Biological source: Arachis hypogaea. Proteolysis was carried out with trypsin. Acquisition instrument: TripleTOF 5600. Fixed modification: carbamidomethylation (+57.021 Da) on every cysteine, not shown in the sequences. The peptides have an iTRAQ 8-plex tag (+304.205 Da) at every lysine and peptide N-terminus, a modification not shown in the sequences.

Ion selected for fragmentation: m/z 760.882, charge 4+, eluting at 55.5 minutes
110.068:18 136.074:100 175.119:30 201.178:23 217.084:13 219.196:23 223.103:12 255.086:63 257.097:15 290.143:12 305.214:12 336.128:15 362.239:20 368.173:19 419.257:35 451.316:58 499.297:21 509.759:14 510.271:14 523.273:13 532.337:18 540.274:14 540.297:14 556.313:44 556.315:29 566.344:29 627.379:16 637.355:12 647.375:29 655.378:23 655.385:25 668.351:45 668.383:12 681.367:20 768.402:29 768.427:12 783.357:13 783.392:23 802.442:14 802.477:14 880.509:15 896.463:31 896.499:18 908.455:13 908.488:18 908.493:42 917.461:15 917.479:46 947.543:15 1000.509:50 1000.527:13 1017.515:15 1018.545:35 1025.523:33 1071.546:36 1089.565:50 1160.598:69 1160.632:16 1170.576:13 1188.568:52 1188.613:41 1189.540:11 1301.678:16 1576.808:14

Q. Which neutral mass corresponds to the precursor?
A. 3039.499 Da, where the mass equals 4 times (m/z − 1.00728).

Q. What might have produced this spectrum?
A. GHGVFDTAAIMDGYLYELDQHLDR (prob. 99%)

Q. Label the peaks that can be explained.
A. 175.119 y1, 290.143 y2, 540.297 y4, 668.351 y5, 896.463 y7, 1188.568 y9, 362.239 b1, 499.297 b2, 556.315 b3, 655.385 b4, 802.442 b5, 917.479 b6, 1018.545 b7, 509.759 b7^2+, 1089.565 b8, 1160.598 b9, 637.355 b10^2+, 1170.576 y9-H2O, 1000.509 b7-H2O, 1071.546 b8-H2O, 217.084 int DT, 110.068 imm H, 136.074 imm Y, 305.214 whole tag

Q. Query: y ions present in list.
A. y1, y2, y4, y5, y7 and y9.

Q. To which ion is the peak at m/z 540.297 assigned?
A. m/z: 540.297 | Ion: y4 | Description: the last 4 residues (HLDR), charge 1+